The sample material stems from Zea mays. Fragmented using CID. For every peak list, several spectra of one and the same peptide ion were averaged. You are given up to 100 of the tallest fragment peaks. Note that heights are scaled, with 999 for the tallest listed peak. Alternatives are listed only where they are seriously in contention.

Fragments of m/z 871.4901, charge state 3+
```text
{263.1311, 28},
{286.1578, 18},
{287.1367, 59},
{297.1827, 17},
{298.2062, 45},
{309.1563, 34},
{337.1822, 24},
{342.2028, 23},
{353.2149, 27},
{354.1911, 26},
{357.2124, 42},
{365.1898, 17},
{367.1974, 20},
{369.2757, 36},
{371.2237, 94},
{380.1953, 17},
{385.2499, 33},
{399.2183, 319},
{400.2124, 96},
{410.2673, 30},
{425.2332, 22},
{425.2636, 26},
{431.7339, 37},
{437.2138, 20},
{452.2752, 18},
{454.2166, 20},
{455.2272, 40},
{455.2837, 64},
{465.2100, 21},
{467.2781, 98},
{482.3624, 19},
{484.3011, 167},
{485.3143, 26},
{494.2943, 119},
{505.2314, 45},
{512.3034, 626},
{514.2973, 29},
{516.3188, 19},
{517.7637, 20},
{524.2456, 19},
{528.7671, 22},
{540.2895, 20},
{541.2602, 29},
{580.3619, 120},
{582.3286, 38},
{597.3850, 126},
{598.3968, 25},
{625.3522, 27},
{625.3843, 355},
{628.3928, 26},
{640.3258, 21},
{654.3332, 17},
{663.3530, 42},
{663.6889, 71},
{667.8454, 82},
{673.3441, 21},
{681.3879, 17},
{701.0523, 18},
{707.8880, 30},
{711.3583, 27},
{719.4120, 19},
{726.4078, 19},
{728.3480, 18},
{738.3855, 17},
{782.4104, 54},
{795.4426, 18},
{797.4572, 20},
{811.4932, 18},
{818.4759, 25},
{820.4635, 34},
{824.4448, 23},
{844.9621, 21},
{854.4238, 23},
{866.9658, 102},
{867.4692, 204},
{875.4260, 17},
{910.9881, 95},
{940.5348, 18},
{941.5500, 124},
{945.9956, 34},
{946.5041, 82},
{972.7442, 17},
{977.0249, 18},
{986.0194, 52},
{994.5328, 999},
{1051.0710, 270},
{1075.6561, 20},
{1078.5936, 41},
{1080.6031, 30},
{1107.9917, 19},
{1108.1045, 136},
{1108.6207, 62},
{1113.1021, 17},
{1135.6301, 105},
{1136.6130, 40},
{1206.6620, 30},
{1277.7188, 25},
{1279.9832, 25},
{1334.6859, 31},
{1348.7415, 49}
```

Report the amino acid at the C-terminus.
Arginine (R).

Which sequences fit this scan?
DLGLLLPASPTSVAAAGHAPFLQLPR
Reliability: 0.99
Lower-ranked matches: none found

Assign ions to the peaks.
mz,ion
994.5328,y20++
512.3034,b5
625.3843,b6
399.2183,b4
1051.0710,y21++
867.4692,y17++ isotope
484.3011,a5
597.3850,a6
941.5500,y8
494.2943,b5-H2O
1135.6301,y10
866.9658,y17++
371.2237,a4
986.0194,y20-NH3++
1348.7415,y13
1078.5936,b11
945.9956,y19++
385.2499,y3
1206.6620,y11
541.2602,int(PASPTS)
1277.7188,y12
598.3968,a6 isotope
795.4426,y24+++
452.2752,int(LQLP)